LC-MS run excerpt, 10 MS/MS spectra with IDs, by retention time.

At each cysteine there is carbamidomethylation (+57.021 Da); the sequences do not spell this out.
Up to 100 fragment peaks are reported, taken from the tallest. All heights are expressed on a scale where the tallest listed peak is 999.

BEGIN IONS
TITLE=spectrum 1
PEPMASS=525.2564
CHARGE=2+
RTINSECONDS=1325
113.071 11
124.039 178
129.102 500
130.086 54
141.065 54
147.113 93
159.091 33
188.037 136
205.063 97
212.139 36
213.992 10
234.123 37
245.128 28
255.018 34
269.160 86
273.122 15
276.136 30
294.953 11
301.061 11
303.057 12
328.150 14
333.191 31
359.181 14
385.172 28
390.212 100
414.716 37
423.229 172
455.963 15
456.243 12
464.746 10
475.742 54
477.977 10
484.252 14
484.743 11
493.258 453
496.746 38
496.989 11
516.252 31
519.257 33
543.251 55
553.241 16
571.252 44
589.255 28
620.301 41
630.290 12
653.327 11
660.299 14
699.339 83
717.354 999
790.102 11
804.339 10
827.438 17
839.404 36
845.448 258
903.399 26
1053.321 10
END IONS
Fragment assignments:
mz,ion
147.113,y1
333.191,y2
390.212,y3
519.257,y4
620.301,y5
717.354,y6
359.181,y6^2
845.448,y7
423.229,y7^2
496.746,y8^2
205.063,b2
660.299,b6
903.399,b8
129.102,y1-H2O
130.086,y1-NH3
699.339,y6-H2O
827.438,y7-H2O
414.716,y7-NH3^2
464.746,y8-CH4SO^2
141.065,b2-CH4SO
269.160,b3-CH4SO
653.327,b7-CH4SO
839.404,b8-CH4SO
493.258,precursor-CH4SO^2
516.252,precursor-H2O^2
276.136,internal-M[+15.9949]K
328.150,internal-PTE
385.172,internal-PTEG
456.243,internal-KPTE
571.252,internal-PTEGW
159.091,W immonium
Ranking:
- GM[+15.9949]KPTEGWK - 99%
Calculated mass: 1048.5012 Da
Cleavages seen: 8 of 8
Source protein: Phostensin (PPP1R18, Q6NYC8)

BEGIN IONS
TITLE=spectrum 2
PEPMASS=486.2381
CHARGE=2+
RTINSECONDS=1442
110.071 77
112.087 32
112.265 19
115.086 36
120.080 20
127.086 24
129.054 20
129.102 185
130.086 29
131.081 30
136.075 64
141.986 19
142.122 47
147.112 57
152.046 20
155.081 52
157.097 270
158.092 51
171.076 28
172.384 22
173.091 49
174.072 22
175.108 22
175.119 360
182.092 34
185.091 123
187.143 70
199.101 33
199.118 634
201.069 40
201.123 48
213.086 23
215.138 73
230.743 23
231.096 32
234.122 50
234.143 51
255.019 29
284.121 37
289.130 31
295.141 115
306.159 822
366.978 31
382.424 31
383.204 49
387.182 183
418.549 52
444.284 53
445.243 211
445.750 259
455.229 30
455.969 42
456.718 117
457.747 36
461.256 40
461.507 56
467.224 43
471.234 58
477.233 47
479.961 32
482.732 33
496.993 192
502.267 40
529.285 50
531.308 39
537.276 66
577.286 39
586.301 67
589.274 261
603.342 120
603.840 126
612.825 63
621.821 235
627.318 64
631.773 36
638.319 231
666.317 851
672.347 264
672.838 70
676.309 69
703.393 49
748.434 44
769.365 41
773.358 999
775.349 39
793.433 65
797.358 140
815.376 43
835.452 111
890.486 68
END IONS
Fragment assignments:
mz,ion
175.119,y1
306.159,y2
589.274,y5
295.141,y5^2
676.309,y6
773.358,y7
387.182,y7^2
199.118,b1
383.204,b3
537.276,b5
666.317,b6
797.358,b7
158.092,y1-NH3
289.130,y2-NH3
638.319,a6
769.365,a7
477.233,precursor-H2O^2
127.086,internal-PG-CO
155.081,internal-PG
157.097,internal-PS-CO
185.091,internal-PS
284.121,internal-PGE
112.087,R-NH3 immonium
Ranking:
- [+42.0106]-RPSPGEMR - 99%
Calculated mass: 970.4654 Da
Cleavages seen: 6 of 7
Source protein: Phostensin (PPP1R18, Q6NYC8)

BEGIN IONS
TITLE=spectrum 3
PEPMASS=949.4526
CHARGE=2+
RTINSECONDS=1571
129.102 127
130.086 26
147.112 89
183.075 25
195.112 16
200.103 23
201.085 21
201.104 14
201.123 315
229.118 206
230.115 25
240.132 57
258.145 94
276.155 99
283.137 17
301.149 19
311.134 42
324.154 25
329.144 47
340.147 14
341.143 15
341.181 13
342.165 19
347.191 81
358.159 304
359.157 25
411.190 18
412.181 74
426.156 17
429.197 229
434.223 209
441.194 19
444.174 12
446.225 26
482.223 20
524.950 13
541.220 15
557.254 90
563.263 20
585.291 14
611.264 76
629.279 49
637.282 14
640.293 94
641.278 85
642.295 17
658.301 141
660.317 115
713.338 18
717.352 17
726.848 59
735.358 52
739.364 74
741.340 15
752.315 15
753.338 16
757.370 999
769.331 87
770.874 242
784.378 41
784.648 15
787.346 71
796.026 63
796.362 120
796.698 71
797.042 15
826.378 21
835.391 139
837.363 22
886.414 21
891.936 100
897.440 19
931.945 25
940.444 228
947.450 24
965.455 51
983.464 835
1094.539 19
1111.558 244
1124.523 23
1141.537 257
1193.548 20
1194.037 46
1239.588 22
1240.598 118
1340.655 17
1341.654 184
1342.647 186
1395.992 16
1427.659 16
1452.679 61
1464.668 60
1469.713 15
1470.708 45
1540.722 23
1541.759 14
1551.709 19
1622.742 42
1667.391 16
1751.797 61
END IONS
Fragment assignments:
mz,ion
147.112,y1
276.155,y2
347.191,y3
434.223,y4
563.263,y5
660.317,y6
757.370,y7
886.414,y8
983.464,y9
1111.558,y10
1240.598,y11
1341.654,y12
1469.713,y13
735.358,y13^2
770.874,y14^2
835.391,y15^2
891.936,y16^2
229.118,b2
358.159,b3
429.197,b4
557.254,b5
658.301,b6
787.346,b7
1141.537,b10
1464.668,b13
1551.709,b14
1622.742,b15
1751.797,b16
129.102,y1-H2O
130.086,y1-NH3
258.145,y2-H2O
739.364,y7-H2O
965.455,y9-H2O
1094.539,y10-NH3
1452.679,y13-NH3
726.848,y13-NH3^2
340.147,b3-H2O
411.190,b4-H2O
640.293,b6-H2O
641.278,b6-NH3
769.331,b7-H2O
201.123,a2
940.444,precursor-H2O^2
183.075,internal-EA-H2O
195.112,internal-PP
200.103,internal-AQ
201.085,internal-EA
230.115,internal-QT
283.137,internal-AQT-H2O
301.149,internal-AQT
311.134,internal-EAQ-H2O
324.154,internal-PEP
329.144,internal-EAQ
341.143,internal-QTQ[+0.9840]-H2O
359.157,internal-QTQ[+0.9840]
482.223,internal-PPESA
611.264,internal-PPESAE
637.282,internal-PEPPES
1342.647,y12+i
Ranking:
- DIEAQTQ[+0.9840]KPEPPESAEK - 99%
Calculated mass: 1896.8953 Da
Cleavages seen: 16 of 16
Source protein: Phostensin (PPP1R18, Q6NYC8)

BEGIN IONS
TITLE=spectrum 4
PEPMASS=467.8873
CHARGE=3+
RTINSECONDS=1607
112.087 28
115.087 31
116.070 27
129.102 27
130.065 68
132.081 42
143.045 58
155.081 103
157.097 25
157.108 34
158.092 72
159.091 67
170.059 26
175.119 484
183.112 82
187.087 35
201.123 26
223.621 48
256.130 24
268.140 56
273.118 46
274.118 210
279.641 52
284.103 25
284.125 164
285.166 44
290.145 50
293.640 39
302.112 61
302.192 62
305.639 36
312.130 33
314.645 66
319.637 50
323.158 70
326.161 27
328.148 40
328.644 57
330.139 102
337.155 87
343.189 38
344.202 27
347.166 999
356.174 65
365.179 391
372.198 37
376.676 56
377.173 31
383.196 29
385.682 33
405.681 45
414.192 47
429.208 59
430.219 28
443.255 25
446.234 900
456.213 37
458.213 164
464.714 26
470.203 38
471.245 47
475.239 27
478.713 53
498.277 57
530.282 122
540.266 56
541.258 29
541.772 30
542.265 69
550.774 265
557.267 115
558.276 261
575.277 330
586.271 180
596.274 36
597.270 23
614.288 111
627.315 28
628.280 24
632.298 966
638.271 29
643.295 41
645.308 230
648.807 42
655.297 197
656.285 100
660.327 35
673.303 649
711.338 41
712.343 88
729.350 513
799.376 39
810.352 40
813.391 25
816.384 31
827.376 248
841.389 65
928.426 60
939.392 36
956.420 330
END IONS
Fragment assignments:
mz,ion
175.119,y1
290.145,y2
347.166,y3
446.234,y4
223.621,y4^2
575.277,y5
632.298,y6
729.350,y7
365.179,y7^2
816.384,y8
550.774,y10^2
302.112,b2
458.213,b3
586.271,b4
293.640,b4^2
673.303,b5
337.155,b5^2
385.682,b6^2
827.376,b7
414.192,b7^2
956.420,b8
478.713,b8^2
157.108,y1-H2O
158.092,y1-NH3
273.118,y2-NH3
330.139,y3-NH3
429.208,y4-NH3
557.267,y5-H2O
614.288,y6-H2O
711.338,y7-H2O
356.174,y7-H2O^2
541.772,y10-H2O^2
542.265,y10-NH3^2
284.103,b2-H2O
655.297,b5-H2O
328.148,b5-H2O^2
328.644,b5-NH3^2
376.676,b6-H2O^2
810.352,b7-NH3
405.681,b7-NH3^2
939.392,b8-NH3
470.203,b8-NH3^2
274.118,a2
430.219,a3
558.276,a4
645.308,a5
928.426,a8
129.102,internal-VG-CO
155.081,internal-PG
157.097,internal-VG
284.125,internal-PGE
285.166,internal-RQ
343.189,internal-WR
372.198,internal-RQS
471.245,internal-WRQ
112.087,R-NH3 immonium
159.091,W immonium
Ranking:
- DWRQSPGEVGDR - 99%
Calculated mass: 1400.6433 Da
Cleavages seen: 10 of 11
Source protein: Phostensin (PPP1R18, Q6NYC8)

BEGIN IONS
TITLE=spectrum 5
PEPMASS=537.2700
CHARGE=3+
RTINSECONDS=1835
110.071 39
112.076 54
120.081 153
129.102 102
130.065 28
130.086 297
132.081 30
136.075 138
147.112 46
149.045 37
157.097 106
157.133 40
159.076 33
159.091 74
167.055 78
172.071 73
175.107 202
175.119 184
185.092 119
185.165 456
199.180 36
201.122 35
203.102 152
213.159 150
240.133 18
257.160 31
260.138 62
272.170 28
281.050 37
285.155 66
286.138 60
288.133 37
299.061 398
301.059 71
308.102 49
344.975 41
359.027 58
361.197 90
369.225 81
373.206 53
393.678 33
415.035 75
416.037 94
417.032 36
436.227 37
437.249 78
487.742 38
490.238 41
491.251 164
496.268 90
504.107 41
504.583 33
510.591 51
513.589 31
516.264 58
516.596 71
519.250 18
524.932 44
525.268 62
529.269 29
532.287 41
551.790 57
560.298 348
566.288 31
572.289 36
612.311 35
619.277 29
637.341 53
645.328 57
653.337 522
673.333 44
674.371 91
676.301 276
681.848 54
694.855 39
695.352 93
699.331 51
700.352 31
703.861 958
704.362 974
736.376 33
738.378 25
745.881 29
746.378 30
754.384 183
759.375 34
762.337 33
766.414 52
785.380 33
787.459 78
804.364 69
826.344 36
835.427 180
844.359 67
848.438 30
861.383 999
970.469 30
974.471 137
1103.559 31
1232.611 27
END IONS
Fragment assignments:
mz,ion
175.119,y1
437.249,y3
566.288,y4
738.378,y6
835.427,y7
496.268,y8^2
560.298,y9^2
653.337,y10^2
703.861,y11^2
754.384,y12^2
203.102,b2
436.227,b7^2
257.160,y2-NH3
551.790,y9-NH3^2
694.855,y11-H2O^2
695.352,y11-NH3^2
185.092,b2-H2O
286.138,b3-H2O
175.107,a2
572.289,internal-TWQR
136.075,Y immonium
159.091,W immonium
704.362,y11^2+i
Ranking:
- TTTWQRPTAEYVR isolated at M+1 - 90%
Calculated mass: 1607.8056 Da
Cleavages seen: 10 of 12
Source protein: NEDD4-like E3 ubiquitin-protein ligase WWP2 (WWP2, O00308)

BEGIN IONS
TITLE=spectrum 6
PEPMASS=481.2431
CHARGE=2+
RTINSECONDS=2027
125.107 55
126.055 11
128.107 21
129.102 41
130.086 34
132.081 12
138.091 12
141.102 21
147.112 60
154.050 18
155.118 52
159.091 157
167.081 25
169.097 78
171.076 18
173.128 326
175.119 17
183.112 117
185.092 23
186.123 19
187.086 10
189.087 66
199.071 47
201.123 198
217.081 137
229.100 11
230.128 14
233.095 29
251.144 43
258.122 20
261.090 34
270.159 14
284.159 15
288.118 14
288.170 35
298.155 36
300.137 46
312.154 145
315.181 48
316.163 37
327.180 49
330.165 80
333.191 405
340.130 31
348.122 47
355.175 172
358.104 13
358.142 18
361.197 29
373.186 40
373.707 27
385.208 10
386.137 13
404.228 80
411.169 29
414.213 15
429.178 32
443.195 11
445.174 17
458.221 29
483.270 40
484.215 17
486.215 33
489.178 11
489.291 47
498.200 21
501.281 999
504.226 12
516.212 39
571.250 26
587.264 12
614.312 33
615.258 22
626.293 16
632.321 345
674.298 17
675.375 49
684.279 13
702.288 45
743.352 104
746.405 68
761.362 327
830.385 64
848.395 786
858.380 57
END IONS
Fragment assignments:
mz,ion
147.112,y1
333.191,y2
404.228,y3
501.281,y4
251.144,y4^2
632.321,y5
761.362,y6
848.395,y7
201.123,b2
330.165,b3
129.102,y1-H2O
130.086,y1-NH3
315.181,y2-H2O
316.163,y2-NH3
483.270,y4-H2O
830.385,y7-H2O
183.112,b2-H2O
312.154,b3-H2O
443.195,b4-H2O
173.128,a2
141.102,internal-PA-CO
169.097,internal-PA
189.087,internal-SQ[+0.9840]-CO
199.071,internal-SQ[+0.9840]-H2O
217.081,internal-SQ[+0.9840]
229.100,internal-MP
230.128,internal-AW-CO
233.095,internal-Q[+0.9840]M-CO
258.122,internal-AW
261.090,internal-Q[+0.9840]M
300.137,internal-MPA
348.122,internal-SQ[+0.9840]M
355.175,internal-PAW
358.142,internal-Q[+0.9840]MP
429.178,internal-Q[+0.9840]MPA
445.174,internal-SQ[+0.9840]MP
486.215,internal-MPAW
159.091,W immonium
Ranking:
- LSQ[+0.9840]MPAWK - 99%
Calculated mass: 960.4739 Da
Cleavages seen: 7 of 7
Source protein: Phostensin (PPP1R18, Q6NYC8)

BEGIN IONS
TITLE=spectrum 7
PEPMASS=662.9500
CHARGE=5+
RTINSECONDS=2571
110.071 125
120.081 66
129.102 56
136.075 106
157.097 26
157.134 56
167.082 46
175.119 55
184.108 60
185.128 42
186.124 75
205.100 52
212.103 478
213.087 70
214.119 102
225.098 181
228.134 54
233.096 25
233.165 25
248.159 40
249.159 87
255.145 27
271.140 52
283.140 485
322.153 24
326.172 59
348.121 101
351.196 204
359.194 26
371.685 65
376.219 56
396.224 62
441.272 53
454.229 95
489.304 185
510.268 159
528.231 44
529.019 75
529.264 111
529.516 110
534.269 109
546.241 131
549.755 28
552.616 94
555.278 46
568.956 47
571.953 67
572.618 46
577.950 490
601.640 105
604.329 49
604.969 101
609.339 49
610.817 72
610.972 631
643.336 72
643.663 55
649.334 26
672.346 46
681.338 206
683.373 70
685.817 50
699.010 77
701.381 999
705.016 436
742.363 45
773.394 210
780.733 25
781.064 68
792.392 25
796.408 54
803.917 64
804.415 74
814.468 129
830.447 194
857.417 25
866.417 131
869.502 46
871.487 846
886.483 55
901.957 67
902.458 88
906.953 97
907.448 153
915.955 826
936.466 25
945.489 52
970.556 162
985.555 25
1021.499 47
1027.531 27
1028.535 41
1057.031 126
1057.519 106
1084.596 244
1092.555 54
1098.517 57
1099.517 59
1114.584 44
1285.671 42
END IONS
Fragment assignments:
mz,ion
248.159,y2
376.219,y3
489.304,y4
604.329,y5
701.381,y6
351.196,y6^2
814.468,y7
871.487,y8
970.556,y9
1084.596,y10
225.098,b2
322.153,b3
546.241,b5
742.363,b7
371.685,b7^2
534.269,b15^3
866.417,b16^2
577.950,b16^3
915.955,b17^2
610.972,b17^3
1021.499,b19^2
681.338,b19^3
1057.031,b20^2
705.016,b20^3
780.733,b22^3
129.102,y1-H2O
359.194,y3-NH3
683.373,y6-H2O
528.231,b5-H2O
792.392,b15-NH3^2
857.417,b16-H2O^2
906.953,b17-H2O^2
907.448,b17-NH3^2
157.097,internal-VG
157.134,internal-AL-CO
184.108,internal-PN-CO
185.128,internal-AL
186.124,internal-NV-CO
212.103,internal-PN
213.087,internal-PD
214.119,internal-NV
228.134,internal-LN
271.140,internal-NVG
283.140,internal-PNA
326.172,internal-LPD
396.224,internal-PNAL
454.229,internal-PDLQ
510.268,internal-PNALN
555.278,internal-PDLQT
609.339,internal-PNALNV
110.071,H immonium
781.064,b22^3+i
Ranking:
- HSPSHPVGPKPHLDNMVPNALNVGLPDLQTK isolated at M+1 - 90%
Calculated mass: 3308.7088 Da
Cleavages seen: 18 of 30
Source protein: Trinucleotide repeat-containing gene 6B protein (TNRC6B, Q9UPQ9)

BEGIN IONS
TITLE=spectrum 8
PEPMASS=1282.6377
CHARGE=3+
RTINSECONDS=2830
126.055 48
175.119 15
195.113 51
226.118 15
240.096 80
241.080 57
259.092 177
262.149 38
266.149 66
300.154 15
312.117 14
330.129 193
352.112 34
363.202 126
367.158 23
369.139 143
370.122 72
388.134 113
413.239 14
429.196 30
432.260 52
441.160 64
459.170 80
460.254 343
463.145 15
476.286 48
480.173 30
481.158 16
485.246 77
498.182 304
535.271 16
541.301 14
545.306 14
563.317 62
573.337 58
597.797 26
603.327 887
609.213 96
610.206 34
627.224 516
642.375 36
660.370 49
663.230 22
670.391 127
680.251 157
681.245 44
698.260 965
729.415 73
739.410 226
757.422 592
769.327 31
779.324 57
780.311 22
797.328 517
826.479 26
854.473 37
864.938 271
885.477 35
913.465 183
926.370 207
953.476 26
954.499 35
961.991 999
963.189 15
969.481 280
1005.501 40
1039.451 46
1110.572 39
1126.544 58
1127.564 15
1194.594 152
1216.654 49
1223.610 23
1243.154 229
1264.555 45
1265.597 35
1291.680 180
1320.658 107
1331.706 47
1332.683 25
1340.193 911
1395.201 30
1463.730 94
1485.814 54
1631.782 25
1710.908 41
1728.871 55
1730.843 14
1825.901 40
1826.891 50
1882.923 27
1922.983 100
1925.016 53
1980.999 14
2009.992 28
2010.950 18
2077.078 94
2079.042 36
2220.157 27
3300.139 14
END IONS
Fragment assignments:
mz,ion
175.119,y1
262.149,y2
603.327,y5
969.481,y9
485.246,y9^2
1194.594,y11
597.797,y11^2
1463.730,y14
1728.871,y17
864.938,y17^2
1825.901,y18
913.465,y18^2
1922.983,y19
961.991,y19^2
2009.992,y20
1005.501,y20^2
2220.157,y22
1110.572,y22^2
1243.154,y25^2
1291.680,y26^2
1340.193,y27^2
240.096,b2
369.139,b3
498.182,b4
627.224,b5
698.260,b6
797.328,b7
926.370,b8
1039.451,b9
1264.555,b11
953.476,y19-NH3^2
1331.706,y27-NH3^2
1395.201,y28-H2O^2
352.112,b3-NH3
480.173,b4-H2O
481.158,b4-NH3
609.213,b5-H2O
610.206,b5-NH3
680.251,b6-H2O
681.245,b6-NH3
779.324,b7-H2O
780.311,b7-NH3
195.113,internal-PP
226.118,internal-QP
241.080,internal-EE-H2O
259.092,internal-EE
266.149,internal-PPA
300.154,internal-EAV
312.117,internal-EEA-H2O
330.129,internal-EEA
363.202,internal-PPPA
367.158,internal-PPGD
370.122,internal-EEE-H2O
388.134,internal-EEE
413.239,internal-AVEL
429.196,internal-EEAV
459.170,internal-EEEA
460.254,internal-PPPPA
476.286,internal-PPAPL
563.317,internal-PPAPLS
573.337,internal-PPPAPL
1826.891,y18+i
Ranking:
- [-17.0265]-QQEEEAVELQPPPPAPLSPPPPAPTAPQPPGDPLMSR - 99%
Calculated mass: 3844.8982 Da
Cleavages seen: 22 of 36
Source protein: Phostensin (PPP1R18, Q6NYC8)

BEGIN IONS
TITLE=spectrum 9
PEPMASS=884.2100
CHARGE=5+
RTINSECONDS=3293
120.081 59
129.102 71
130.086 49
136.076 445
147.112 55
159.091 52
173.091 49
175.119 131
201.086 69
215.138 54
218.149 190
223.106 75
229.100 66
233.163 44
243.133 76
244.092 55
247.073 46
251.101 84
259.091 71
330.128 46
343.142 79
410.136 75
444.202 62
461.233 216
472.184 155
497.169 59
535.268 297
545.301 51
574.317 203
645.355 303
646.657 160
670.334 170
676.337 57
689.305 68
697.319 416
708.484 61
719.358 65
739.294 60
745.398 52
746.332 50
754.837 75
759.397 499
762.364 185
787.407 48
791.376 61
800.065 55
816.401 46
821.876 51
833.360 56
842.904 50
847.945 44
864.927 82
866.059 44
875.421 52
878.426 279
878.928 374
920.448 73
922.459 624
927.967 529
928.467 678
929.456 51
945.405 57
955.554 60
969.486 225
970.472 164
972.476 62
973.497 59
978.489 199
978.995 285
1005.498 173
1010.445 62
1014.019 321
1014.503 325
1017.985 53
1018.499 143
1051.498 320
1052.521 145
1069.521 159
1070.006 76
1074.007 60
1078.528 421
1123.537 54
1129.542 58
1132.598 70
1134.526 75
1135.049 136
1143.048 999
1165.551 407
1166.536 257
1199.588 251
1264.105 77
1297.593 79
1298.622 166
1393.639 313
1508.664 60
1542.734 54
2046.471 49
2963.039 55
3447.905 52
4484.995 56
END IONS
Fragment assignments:
mz,ion
147.112,y1
218.149,y2
461.233,y4
574.317,y5
645.355,y6
759.397,y7
922.459,y8
1051.498,y9
1165.551,y10
1393.639,y12
697.319,y12^2
1508.664,y13
754.837,y13^2
945.405,y16^2
129.102,b2^2
1132.598,b9
821.876,b14^2
878.426,b15^2
927.967,b16^2
978.489,b17^2
676.337,b18^3
1078.528,b19^2
719.358,b19^3
1143.048,b20^2
762.364,b20^3
1199.588,b21^2
800.065,b21^3
1264.105,b22^2
130.086,y1-NH3
444.202,y4-NH3
746.332,y13-NH3^2
969.486,b17-H2O^2
1005.498,b18-NH3^2
1069.521,b19-H2O^2
1070.006,b19-NH3^2
1134.526,b20-NH3^2
1298.622,b23-H2O^2
173.091,internal-TA
201.086,internal-AE
215.138,internal-EL-CO
223.106,internal-SY-CO
229.100,internal-PM
243.133,internal-EL
244.092,internal-NE
247.073,internal-MD
251.101,internal-SY
259.091,internal-EE
330.128,internal-AEE
343.142,internal-PMN
410.136,internal-YMD
472.184,internal-PMNE
497.169,internal-SYMD
120.081,F immonium
136.076,Y immonium
878.928,b15^2+i
928.467,b16^2+i
978.995,b17^2+i
Ranking:
- KKEFEELIDSNHDGIVTAEELESYMDPMNEYNALNEAK isolated at M+1 - 90%
Calculated mass: 4415.0097 Da
Cleavages seen: 22 of 37
Source protein: 45 kDa calcium-binding protein (SDF4, Q9BRK5)

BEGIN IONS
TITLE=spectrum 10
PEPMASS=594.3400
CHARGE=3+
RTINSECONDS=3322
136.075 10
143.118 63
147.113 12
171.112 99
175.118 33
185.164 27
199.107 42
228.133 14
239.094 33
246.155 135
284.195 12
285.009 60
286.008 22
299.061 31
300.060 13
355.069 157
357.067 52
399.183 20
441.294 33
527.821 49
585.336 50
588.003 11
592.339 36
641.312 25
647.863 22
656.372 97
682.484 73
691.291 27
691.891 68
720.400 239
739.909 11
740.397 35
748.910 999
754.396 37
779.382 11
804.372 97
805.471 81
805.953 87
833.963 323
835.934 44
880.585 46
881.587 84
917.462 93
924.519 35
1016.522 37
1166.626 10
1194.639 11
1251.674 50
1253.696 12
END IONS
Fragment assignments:
mz,ion
175.118,y1
246.155,y2
585.336,y5
527.821,y9^2
592.339,y10^2
656.372,y11^2
691.891,y12^2
720.400,y13^2
748.910,y14^2
833.963,y16^2
171.112,b2
284.195,b3
924.519,y8-NH3
647.863,y11-NH3^2
739.909,y14-H2O^2
740.397,y14-NH3^2
143.118,a2
588.003,precursor-H2O^3
228.133,internal-GIG
Ranking:
- LGIGGAQELSLRPLEAR isolated at M+1 - 90%
Calculated mass: 1779.0003 Da
Cleavages seen: 11 of 16
Source protein: Phostensin (PPP1R18, Q6NYC8)

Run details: Origin (species): Homo sapiens. Digested with trypsin. Fragmentation by HCD.